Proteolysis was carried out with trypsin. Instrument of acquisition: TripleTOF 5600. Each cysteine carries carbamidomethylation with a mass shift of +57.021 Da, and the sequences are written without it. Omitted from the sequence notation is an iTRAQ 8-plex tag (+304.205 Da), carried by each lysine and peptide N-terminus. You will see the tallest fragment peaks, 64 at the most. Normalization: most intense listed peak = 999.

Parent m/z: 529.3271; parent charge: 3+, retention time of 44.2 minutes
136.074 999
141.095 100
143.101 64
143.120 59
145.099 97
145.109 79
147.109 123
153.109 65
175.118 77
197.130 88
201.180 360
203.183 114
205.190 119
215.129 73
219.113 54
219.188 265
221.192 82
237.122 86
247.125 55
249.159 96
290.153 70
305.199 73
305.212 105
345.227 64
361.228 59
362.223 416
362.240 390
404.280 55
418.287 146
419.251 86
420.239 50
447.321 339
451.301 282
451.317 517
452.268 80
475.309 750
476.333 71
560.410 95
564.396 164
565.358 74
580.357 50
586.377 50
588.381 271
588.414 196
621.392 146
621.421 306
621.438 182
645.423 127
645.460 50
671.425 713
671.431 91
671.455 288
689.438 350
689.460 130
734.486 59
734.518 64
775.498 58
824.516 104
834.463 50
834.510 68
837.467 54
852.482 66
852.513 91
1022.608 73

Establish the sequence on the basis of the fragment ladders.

Taking the precursor at m/z 529.3271 with its charge of 3+, we get a neutral mass of 1584.959 Da.

The y ladder begins at 19.018 (water plus a proton) and is read from the C-terminus:
y1 451.317: +432.299 = K(+304.21)
y2 564.396: +113.079 = L/I
y3 621.421: +57.025 = G
y4 734.518: +113.097 = L/I
Gap from the last y ion to MH+: 851.45 = a stretch that the mass alone does not identify

b ions: N-terminus first, starting mass one proton (1.007):
b1 362.240: +361.233 = G with the terminal +304.21
b2 475.309: +113.069 = L/I
b4 689.460: +214.151 = a gap (could be L/I + T, in either order)
b5 852.513: +163.053 = Y
b7 1022.608: +170.095 = a gap (could be A + V, or G + L/I, in either order)
Going from the last b ion to the whole peptide (MH+ minus water): 545.35 = a stretch that the mass alone does not identify

Sequence with mass gaps: GL[214.151]YLGLK. Any L could be I.

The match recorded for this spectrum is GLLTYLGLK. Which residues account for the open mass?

- LT: calculated 214.132, observed 214.151
Total: 1585.006 Da calculated, 1584.959 Da from the precursor.

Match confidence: firm, 99%
Assignments: 136.074 immonium Y; 305.212 whole tag; 362.240 b1; 447.321 a2; 451.317 y1; 475.309 b2; 560.410 a3; 564.396 y2; 588.414 b3; 621.421 y3; 671.431 b4-H2O; 689.460 b4; 734.518 y4; 824.516 a5; 834.510 b5-H2O; 852.513 b5; 1022.608 b7